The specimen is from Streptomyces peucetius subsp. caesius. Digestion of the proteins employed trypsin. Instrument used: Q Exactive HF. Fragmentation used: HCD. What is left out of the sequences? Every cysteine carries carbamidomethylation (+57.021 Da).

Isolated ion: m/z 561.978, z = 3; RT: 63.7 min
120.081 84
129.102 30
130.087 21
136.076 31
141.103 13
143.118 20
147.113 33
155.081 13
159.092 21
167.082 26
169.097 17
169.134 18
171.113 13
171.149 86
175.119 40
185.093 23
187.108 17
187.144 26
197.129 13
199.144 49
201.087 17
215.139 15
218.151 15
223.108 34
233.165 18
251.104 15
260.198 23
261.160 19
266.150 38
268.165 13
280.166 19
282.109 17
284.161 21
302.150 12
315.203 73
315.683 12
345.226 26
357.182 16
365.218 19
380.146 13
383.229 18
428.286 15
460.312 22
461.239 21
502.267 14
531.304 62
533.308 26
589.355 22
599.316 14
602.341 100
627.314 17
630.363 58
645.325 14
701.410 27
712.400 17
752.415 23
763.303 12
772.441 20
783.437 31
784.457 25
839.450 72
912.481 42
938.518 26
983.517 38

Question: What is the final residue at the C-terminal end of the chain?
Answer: Residue: arginine (R).

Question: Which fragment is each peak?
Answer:
ion	m/z
y1	175.119
y3	345.226
y4	531.304
y5	602.341
y6	701.410
y7	772.441
b5	599.316
b6	712.400
b7	783.437
b8	912.481
b9	983.517
Imm-W	159.092

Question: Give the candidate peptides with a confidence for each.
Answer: VERDVLAEAVAWVAR
Confidence in the match: 0.99